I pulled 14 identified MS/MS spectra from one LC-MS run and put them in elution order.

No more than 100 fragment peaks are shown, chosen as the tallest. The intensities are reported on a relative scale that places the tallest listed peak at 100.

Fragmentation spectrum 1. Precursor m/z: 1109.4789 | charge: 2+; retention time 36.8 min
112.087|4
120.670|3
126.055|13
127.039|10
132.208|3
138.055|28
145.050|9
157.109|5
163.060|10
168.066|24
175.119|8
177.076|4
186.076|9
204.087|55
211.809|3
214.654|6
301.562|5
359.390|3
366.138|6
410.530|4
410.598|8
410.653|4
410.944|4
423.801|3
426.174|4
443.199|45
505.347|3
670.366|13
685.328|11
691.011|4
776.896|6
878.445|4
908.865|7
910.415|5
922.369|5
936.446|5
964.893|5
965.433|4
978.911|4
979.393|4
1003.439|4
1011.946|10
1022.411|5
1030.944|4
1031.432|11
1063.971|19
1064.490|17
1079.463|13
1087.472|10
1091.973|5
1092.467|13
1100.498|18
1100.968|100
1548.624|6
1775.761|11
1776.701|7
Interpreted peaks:
112.087,immonium R-17
157.109,y1-18
175.119,y1
426.174,b5-17
443.199,b5
670.366,y6
685.328,b7
922.369,b16^2+
978.911,b17^2+
1031.432,y18^2+
1079.463,y9-17
1100.968,parent-17^2+
1775.761,y14
Top hit: RGGGDIEC(+57.02)YNC(+57.02)HETGHISR (prob. 90%)
Backbone bonds with an ion: 7 of 18
Order not fixed by the main ion series: G2-D5, I6-E7, C8-E13, T14-H16

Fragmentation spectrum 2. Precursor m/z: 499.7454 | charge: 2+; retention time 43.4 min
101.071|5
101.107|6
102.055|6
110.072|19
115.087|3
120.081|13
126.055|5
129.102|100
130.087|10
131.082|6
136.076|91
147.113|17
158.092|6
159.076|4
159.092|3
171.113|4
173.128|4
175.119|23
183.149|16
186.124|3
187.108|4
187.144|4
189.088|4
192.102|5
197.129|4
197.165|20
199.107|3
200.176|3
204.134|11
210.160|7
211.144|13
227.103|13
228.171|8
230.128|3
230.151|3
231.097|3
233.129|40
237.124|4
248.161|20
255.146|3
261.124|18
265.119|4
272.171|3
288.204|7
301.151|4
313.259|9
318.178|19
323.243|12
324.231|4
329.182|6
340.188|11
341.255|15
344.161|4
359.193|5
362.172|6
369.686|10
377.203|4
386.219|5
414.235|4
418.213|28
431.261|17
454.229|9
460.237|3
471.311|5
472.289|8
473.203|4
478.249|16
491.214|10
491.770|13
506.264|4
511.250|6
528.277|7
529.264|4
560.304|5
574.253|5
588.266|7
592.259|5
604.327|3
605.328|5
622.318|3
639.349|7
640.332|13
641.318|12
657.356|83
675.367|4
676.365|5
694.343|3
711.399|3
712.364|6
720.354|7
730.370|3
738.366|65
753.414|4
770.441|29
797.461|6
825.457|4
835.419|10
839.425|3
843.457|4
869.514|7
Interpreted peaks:
101.107,immonium K
102.055,immonium E
129.102,y1-18
130.087,y1-17
136.076,immonium Y
147.113,y1
230.151,y2-18
233.129,a2
248.161,y2
261.124,b2
344.161,internal PYT-18
359.193,y3-18
362.172,internal PYT
369.686,y6^2+
377.203,y3
418.213,y7^2+
460.237,y4-18
478.249,y4
491.214,internal PYTE
588.266,internal PPYTE
592.259,internal PYTET
641.318,y5
720.354,y6-18
738.366,y6
835.419,y7
Top hit: YPPYTETK (prob. 99%)
Backbone bonds with an ion: 7 of 7
Order not fixed by the main ion series: none
Apparently also in the isolation window: RLEEPSLR, 2+, precursor 500.28. Ions: y1 175.119, y2 288.204, y4 472.289, b4 528.277, b6 712.364, y6 730.370, y7 843.457

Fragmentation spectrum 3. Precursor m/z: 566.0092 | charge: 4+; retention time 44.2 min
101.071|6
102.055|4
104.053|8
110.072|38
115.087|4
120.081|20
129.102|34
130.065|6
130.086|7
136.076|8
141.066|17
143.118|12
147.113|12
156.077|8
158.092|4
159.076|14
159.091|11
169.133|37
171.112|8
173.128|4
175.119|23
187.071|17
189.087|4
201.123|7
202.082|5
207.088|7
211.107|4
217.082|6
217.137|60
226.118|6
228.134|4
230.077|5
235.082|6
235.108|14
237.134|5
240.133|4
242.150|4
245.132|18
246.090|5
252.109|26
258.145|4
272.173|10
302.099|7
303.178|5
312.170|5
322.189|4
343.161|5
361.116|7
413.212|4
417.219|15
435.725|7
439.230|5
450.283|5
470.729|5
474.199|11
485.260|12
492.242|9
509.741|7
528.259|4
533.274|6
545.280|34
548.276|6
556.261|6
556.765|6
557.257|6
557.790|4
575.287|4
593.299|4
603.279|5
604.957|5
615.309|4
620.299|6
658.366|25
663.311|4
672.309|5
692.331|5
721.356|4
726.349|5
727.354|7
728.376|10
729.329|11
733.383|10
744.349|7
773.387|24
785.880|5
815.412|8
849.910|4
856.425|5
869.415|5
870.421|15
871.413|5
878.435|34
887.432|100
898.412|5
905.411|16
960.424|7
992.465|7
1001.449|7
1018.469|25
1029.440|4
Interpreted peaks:
101.071,immonium Q
102.055,immonium E
110.072,immonium H
120.081,immonium F
129.102,y1-18
130.086,y1-17
147.113,y1
159.076,a2
187.071,b2
302.099,b3
435.725,y8^2+
485.260,y9^2+
492.242,y5
603.279,y6-17
604.957,y16^3+
620.299,y6
721.356,y13^2+
733.383,y7
785.880,y14^2+
849.910,y15^2+
898.412,y16-17^2+
Top hit: ADDFNQESNRDVHLQSGSNK (prob. 99%)
Backbone bonds with an ion: 12 of 19
Order not fixed by the main ion series: A1-D2, S8-D11, S16-N19

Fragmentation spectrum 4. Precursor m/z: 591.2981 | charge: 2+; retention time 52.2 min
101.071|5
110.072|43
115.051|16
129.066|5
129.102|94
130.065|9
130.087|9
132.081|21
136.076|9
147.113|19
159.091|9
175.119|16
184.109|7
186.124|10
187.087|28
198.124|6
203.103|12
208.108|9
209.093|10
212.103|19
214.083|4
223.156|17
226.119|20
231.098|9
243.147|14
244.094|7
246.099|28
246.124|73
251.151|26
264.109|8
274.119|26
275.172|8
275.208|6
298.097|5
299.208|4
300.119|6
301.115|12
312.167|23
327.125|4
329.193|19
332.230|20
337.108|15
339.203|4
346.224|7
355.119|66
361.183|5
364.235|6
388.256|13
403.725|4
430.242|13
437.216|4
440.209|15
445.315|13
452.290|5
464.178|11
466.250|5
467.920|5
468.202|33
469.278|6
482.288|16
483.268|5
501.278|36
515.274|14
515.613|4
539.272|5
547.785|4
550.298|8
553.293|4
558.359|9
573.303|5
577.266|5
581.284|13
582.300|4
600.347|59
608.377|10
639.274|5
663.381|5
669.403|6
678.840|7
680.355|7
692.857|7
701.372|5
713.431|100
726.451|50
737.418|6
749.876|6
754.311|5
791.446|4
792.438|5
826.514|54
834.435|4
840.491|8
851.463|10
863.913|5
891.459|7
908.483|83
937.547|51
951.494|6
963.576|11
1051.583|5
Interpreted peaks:
129.102,y1-18
130.087,y1-17
136.076,immonium Y
147.113,y1
159.091,immonium W
246.124,a2
274.119,b2
275.208,y2
332.230,y3
445.315,y4
539.272,y9-17^2+
547.785,y9^2+
582.300,parent-18^2+
608.377,y5
737.418,y6
834.435,y7-17
851.463,y7
891.459,y8-17
908.483,y8
Top hit: SWGNEYIGKK (prob. 99%)
Backbone bonds with an ion: 9 of 9
Order not fixed by the main ion series: none
Apparently also in the isolation window: KNPNPAGILGAK, 2+, precursor 590.35. Ions: b2 243.147, y3 275.172, y4 388.256, y6 558.359, y8 726.451, b8 792.438, y9 840.491, y10 937.547

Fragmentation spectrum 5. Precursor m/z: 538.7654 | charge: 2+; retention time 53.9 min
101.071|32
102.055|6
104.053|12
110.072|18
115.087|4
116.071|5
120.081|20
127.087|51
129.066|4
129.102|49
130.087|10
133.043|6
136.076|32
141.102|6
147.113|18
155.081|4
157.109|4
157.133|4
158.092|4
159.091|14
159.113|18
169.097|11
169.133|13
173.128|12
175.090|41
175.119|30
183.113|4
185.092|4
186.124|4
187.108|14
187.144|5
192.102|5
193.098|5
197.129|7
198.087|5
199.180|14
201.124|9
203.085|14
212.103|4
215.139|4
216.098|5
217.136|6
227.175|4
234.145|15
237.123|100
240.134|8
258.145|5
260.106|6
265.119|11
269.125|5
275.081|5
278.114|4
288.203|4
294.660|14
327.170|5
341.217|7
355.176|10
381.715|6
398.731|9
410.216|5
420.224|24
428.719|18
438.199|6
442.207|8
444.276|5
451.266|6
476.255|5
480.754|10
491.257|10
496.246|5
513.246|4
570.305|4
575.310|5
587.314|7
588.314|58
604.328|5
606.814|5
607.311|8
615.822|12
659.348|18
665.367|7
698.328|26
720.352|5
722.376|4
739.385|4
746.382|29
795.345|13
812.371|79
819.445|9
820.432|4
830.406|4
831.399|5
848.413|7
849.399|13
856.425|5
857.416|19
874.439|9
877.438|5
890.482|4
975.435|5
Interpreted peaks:
101.071,immonium Q
104.053,immonium M
129.102,y1-18
130.087,y1-17
147.113,y1
159.091,immonium W
175.090,a2
203.085,b2
234.145,y2
240.134,internal APA
294.660,y5^2+
355.176,internal PAW
420.224,y3
428.719,y8-18^2+
442.207,internal PAWS
491.257,y4
570.305,y5-18
588.314,y5
659.348,y6
746.382,y7
856.425,y8-18
857.416,y8-17
874.439,y8
Top hit: AMQSAPAWSK (prob. 99%)
Backbone bonds with an ion: 8 of 9
Order not fixed by the main ion series: A1-M2
Apparently also in the isolation window: TYNC(+57.02)SYLR, 2+, precursor 538.74. Ions: y1 175.119, b2 265.119, y2 288.203, y3 451.266, y5 698.328, y6 812.371, y7 975.435

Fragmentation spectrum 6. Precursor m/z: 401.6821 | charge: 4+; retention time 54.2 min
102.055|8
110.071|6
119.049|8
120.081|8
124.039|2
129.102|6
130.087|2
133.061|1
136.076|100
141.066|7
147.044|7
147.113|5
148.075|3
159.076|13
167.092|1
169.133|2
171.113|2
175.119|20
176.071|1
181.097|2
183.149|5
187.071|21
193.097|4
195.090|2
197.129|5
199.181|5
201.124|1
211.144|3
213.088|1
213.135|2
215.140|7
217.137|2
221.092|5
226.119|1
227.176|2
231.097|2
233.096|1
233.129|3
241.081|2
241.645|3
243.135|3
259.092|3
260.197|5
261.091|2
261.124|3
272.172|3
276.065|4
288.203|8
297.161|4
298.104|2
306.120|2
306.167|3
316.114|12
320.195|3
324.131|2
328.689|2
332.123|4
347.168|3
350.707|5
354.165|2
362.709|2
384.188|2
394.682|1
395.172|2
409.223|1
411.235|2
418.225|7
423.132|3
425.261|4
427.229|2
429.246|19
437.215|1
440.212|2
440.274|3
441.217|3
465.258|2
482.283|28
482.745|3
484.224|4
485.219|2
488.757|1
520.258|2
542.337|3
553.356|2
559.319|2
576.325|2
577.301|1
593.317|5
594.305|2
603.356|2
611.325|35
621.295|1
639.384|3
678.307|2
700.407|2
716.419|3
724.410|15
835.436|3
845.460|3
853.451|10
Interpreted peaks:
110.071,immonium H
120.081,immonium F
136.076,immonium Y
175.119,y1
276.065,b2
347.168,y3
394.682,y7-18^2+
395.172,y7-17^2+
423.132,b3
484.224,y4
485.219,y8^2+
520.258,internal C(+57.02)FVI
678.307,y6
Top hit: DC(+57.02)FVIYQGHHGDR (prob. 99%)
Backbone bonds with an ion: 7 of 12
Order not fixed by the main ion series: D1-C2, V4-I5, Y6-Q7, G8-H9, G11-D12
Apparently also in the isolation window: ILMEYIHKR, 3+, precursor 401.56. Ions: b2 227.176, y3 440.274, y4 553.356, y5 716.419, y6 845.460

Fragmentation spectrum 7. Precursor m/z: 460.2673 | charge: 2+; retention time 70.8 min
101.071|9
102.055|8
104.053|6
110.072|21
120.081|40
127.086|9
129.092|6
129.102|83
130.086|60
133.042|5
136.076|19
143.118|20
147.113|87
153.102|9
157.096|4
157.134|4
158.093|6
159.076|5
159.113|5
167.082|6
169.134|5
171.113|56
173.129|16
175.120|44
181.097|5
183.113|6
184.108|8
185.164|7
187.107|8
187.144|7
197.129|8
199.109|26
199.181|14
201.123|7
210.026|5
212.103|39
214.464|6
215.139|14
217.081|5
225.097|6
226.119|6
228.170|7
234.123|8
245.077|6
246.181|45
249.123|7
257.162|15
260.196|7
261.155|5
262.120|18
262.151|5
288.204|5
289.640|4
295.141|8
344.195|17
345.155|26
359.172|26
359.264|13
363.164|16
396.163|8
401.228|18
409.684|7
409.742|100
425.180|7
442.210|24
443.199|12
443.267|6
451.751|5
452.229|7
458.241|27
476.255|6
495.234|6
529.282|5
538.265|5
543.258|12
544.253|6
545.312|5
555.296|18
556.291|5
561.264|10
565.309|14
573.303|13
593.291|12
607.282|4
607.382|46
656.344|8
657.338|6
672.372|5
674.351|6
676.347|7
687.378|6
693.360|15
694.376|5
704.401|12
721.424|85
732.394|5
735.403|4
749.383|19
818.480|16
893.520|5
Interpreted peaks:
120.081,immonium F
129.102,y1-18
130.086,y1-17
147.113,y1
171.113,a2
181.097,b2-18
184.108,internal PN-28
187.144,internal TI-28
197.129,internal TI-18
199.109,b2
212.103,internal PN
215.139,internal TI
228.170,y2-18
234.123,internal NF-28
246.181,y2
249.123,internal FT
262.120,internal NF
295.141,b3-18
345.155,internal NFT-18
359.172,internal PNF
359.264,y3
363.164,internal NFT
401.228,y7-17^2+
409.742,y7^2+
442.210,b4-18
451.751,parent-17^2+
543.258,b5-18
561.264,b5
573.303,internal PNFTI
607.382,y5
656.344,b6-18
672.372,internal PNFTIV
674.351,b6
704.401,y6-17
721.424,y6
818.480,y7
Top hit: TPNFTIVK (prob. 99%)
Backbone bonds with an ion: 6 of 7
Order not fixed by the main ion series: F4-T5

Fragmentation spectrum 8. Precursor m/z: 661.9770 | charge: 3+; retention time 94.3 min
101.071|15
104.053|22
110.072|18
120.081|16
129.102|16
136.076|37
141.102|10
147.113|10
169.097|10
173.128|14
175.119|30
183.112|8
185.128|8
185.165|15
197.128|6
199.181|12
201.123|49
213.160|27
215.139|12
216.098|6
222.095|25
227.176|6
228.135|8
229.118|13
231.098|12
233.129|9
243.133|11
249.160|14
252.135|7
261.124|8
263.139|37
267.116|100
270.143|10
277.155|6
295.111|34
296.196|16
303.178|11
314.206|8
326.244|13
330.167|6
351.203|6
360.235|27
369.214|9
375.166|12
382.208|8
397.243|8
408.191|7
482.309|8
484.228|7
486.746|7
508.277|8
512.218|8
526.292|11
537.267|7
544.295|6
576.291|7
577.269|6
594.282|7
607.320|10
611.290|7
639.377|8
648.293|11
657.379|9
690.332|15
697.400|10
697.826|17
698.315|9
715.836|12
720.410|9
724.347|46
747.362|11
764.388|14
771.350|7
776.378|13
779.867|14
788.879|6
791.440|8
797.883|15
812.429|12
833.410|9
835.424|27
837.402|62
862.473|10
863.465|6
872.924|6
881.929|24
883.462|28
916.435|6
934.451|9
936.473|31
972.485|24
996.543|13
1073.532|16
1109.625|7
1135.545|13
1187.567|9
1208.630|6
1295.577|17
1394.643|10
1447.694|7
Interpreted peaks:
101.071,immonium Q
104.053,immonium M
110.072,immonium H
120.081,immonium F
136.076,immonium Y
175.119,y1
267.116,a2
295.111,b2
303.178,y2
375.166,internal PYN
408.191,b3
537.267,y8^2+
576.291,y4
594.282,y9^2+
611.290,internal PYNHV
690.332,y5
715.836,y11-17^2+
724.347,y11^2+
779.867,y12-18^2+
788.879,y12^2+
837.402,y6
936.473,y7
1073.532,y8
1187.567,y9
1447.694,y11
Top hit: MYIEPYNHVFNC(+57.02)IQR (prob. 99%)
Backbone bonds with an ion: 11 of 14
Order not fixed by the main ion series: M1-Y2, P5-Y6, C12-I13
Apparently also in the isolation window: ISLVTEIQPATVVC(+57.02)YHATTSDGKR, 4+, precursor 662.34. Ions: b2 201.123, b3 314.206, y3 360.235, y7 764.388, y8 835.424, y9 972.485, y10 1135.545, y11 1295.577, y12 1394.643

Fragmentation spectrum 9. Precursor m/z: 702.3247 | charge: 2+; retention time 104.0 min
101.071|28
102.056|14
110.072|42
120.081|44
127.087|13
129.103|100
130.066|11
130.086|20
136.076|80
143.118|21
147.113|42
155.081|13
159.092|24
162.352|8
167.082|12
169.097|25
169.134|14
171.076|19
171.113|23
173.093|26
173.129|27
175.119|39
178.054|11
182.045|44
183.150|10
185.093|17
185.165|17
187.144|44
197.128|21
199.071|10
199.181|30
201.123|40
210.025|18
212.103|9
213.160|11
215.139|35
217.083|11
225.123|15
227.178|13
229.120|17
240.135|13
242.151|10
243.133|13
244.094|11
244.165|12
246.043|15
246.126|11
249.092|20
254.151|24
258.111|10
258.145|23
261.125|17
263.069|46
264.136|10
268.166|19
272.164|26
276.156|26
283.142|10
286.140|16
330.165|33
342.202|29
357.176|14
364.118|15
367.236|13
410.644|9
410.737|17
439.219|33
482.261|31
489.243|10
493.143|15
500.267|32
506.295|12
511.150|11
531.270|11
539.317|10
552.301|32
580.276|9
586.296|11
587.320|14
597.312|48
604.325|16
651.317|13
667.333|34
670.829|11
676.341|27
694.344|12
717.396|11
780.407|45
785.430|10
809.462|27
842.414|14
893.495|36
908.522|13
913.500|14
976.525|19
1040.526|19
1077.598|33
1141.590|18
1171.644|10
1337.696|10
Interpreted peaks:
102.056,immonium E
129.103,y1-18
130.086,y1-17
136.076,immonium Y
147.113,y1
199.071,b2-64
258.145,y2-18
263.069,b2
276.156,y2
342.202,internal ILD
364.118,b3
439.219,y3
493.143,b4-18
511.150,b4
552.301,y4
667.333,y5
780.407,y6
893.495,y7
1040.526,y8
1141.590,y9
Top hit: DM(+15.99)TM(+15.99)ILDLYEK (prob. 99%)
Backbone bonds with an ion: 9 of 10
Order not fixed by the main ion series: D1-M2

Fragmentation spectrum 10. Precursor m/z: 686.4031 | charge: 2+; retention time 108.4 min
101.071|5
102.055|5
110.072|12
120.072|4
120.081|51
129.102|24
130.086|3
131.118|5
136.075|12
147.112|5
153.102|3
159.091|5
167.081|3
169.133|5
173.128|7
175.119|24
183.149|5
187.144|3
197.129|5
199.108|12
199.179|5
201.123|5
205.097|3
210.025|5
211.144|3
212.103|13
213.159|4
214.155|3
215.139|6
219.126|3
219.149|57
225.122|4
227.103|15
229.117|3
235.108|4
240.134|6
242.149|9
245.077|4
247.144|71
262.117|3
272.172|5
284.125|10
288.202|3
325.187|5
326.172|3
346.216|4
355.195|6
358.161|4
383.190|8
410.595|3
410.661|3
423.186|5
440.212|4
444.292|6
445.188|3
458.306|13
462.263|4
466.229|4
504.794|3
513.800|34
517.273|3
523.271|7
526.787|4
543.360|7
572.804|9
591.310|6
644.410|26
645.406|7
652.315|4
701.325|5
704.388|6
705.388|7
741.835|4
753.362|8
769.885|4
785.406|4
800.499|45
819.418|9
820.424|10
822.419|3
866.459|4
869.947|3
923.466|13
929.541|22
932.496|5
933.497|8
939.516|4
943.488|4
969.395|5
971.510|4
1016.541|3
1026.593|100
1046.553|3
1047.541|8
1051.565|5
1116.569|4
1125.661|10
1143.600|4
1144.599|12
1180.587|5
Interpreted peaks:
102.055,immonium E
120.081,immonium F
169.133,internal VP-28
173.128,internal VT-28
175.119,y1
197.129,internal VP
199.108,internal PE-28
201.123,internal VT
219.149,a2
227.103,internal PE
247.144,b2
284.125,internal PEG
326.172,internal VPE
346.216,b3
383.190,internal VPEG
444.292,y4
504.794,y10-18^2+
513.800,y10^2+
543.360,y5
644.410,y6
800.499,y8
929.541,y9
1026.593,y10
1125.661,y11
Top hit: FVVPEGVTVVVAR (prob. 99%)
Backbone bonds with an ion: 8 of 12
Order not fixed by the main ion series: F1-V2, G6-V7, V10-A12

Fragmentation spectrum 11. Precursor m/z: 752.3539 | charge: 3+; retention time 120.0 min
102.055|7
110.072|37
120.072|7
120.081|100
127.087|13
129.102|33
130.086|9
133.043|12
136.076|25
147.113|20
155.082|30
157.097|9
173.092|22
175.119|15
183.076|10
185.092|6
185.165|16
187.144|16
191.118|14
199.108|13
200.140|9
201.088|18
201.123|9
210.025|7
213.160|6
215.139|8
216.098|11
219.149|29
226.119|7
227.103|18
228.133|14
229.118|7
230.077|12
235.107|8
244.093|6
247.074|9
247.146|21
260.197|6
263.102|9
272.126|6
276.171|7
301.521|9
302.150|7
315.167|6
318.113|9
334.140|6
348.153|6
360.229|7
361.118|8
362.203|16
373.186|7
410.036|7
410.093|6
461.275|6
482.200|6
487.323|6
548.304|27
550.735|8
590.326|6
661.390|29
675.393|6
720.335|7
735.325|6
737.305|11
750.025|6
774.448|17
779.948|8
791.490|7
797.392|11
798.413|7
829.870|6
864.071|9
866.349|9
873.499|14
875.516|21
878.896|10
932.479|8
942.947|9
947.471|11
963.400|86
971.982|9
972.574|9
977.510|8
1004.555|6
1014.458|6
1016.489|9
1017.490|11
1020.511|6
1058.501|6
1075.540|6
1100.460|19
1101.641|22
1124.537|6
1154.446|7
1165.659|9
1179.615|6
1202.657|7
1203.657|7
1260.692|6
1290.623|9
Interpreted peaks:
102.055,immonium E
120.081,immonium F
129.102,y1-18
130.086,y1-17
133.043,immonium C(cam)
147.113,y1
173.092,y3-17^2+
219.149,a2
247.146,b2
315.167,internal VSQ
360.229,b3
361.118,internal C(+57.02)AE
362.203,y3
461.275,y4
548.304,y5
661.390,y6
720.335,b6
875.516,y8
1004.555,y9
1154.446,b9
Top hit: FVLC(+57.02)AEC(+57.02)C(+57.02)NPETILSVSQK (prob. 99%)
Backbone bonds with an ion: 11 of 18
Order not fixed by the main ion series: F1-V2, C4-E6, C7-N9, T12-I13, S17-Q18

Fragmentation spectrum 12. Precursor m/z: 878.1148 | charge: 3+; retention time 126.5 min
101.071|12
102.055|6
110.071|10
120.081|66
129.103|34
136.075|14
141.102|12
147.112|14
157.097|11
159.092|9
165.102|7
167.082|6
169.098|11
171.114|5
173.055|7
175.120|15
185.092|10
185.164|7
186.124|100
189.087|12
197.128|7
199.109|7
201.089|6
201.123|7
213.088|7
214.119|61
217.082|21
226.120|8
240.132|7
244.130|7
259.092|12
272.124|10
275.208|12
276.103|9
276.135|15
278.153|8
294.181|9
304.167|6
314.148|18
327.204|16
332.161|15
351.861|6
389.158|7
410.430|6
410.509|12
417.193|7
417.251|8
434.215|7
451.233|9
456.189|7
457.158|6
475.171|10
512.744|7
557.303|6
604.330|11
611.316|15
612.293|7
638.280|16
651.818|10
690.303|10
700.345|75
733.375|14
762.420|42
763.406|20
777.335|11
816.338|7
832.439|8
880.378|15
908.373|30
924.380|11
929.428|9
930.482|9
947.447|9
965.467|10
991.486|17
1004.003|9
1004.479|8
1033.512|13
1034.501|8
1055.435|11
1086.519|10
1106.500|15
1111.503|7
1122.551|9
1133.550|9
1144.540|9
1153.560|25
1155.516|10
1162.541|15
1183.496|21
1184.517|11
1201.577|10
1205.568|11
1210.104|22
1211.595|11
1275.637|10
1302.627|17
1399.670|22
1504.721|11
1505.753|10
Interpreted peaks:
101.071,immonium Q
102.055,immonium E
129.103,y1-18
147.112,y1
186.124,a2
214.119,b2
275.208,y2
327.204,b3
451.233,y8-18^2+
604.330,y5
733.375,y6
832.439,y7
930.482,y16^2+
1033.512,y9
1144.540,y10-18
1153.560,y20^2+
1162.541,y10
1201.577,y21-17^2+
1210.104,y21^2+
1275.637,y11
1504.721,y13
Top hit: NVLSETENKLTQLENSVEAEEKK (prob. 99%)
Backbone bonds with an ion: 12 of 22
Order not fixed by the main ion series: N1-V2, S4-E7, N8-L10, T11-Q12, N15-S16, A19-E21

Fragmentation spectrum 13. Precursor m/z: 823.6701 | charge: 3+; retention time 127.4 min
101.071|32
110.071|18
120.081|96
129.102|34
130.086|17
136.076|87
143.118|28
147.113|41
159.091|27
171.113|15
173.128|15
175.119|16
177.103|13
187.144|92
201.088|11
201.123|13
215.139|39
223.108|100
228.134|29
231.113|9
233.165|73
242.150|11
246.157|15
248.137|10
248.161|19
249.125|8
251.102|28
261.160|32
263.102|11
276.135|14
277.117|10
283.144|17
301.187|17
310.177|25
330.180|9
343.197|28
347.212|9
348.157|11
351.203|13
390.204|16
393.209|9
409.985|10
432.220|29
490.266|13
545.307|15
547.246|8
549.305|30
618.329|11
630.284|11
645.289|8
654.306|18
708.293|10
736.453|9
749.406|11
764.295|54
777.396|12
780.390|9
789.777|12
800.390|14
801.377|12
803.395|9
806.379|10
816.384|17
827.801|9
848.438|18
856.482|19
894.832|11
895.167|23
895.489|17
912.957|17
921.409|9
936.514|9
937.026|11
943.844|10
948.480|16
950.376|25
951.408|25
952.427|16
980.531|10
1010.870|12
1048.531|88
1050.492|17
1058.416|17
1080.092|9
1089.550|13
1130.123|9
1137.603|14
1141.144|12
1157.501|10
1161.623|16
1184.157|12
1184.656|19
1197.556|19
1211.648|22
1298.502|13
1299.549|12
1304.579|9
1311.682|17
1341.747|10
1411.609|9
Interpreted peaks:
110.071,immonium H
120.081,immonium F
136.076,immonium Y
159.091,immonium W
175.119,y1
223.108,a2
246.157,y2
251.102,b2
432.220,y4
547.246,y5
764.295,y7
950.376,y8
1010.870,b16-17^2+
1058.416,b8
1298.502,y11
1411.609,y12
Top hit: SYYFDMNHLANYWGC(+57.02)DGEAR (prob. 90%)
Backbone bonds with an ion: 9 of 19
Order not fixed by the main ion series: S1-Y2, Y3-H8, A10-Y12, G14-C15, G17-E18

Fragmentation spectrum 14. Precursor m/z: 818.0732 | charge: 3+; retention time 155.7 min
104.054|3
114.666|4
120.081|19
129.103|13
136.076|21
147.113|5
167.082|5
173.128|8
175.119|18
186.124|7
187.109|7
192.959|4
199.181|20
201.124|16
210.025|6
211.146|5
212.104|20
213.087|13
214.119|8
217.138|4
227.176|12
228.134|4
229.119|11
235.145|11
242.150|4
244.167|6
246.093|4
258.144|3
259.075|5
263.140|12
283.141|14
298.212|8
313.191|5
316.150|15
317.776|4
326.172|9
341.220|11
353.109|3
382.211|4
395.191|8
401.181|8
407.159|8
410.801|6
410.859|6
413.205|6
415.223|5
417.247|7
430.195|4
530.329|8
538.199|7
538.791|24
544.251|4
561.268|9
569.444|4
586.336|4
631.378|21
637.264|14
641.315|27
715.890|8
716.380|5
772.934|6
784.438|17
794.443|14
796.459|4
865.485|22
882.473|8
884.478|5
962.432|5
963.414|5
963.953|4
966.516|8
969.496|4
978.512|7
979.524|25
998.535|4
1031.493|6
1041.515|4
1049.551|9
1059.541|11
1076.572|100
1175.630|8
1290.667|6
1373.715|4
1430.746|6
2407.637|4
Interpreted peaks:
104.054,immonium M
136.076,immonium Y
175.119,y1
235.145,a2
263.140,b2
283.141,internal PNA
316.150,internal DIS
326.172,internal PDI
382.211,internal VPNA
407.159,internal YEN
413.205,internal PDIS
415.223,internal SLDV
417.247,y3
530.329,y4
538.199,internal YENM
538.791,y9^2+
631.378,y5
637.264,b5
641.315,internal PDISLD
794.443,y6
865.485,y7
962.432,b8
979.524,y8
1059.541,y9-17
1076.572,y9
1175.630,y10
1290.667,y11
Top hit: VYENMPDISLDVPNAYTLLER (prob. 99%)
Backbone bonds with an ion: 13 of 20
Order not fixed by the main ion series: V1-Y2, E3-M5, P6-I8, S9-L10, L19-E20

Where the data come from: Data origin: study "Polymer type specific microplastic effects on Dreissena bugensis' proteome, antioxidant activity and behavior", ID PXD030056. The sample derives from Dreissena rostriformis bugensis. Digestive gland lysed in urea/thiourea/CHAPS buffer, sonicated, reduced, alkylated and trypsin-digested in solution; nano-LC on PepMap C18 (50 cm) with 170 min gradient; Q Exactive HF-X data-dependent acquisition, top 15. Experimental condition: material: digestive gland. The protein sample was treated with trypsin for digestion. These spectra were measured on Q Exactive HF-X.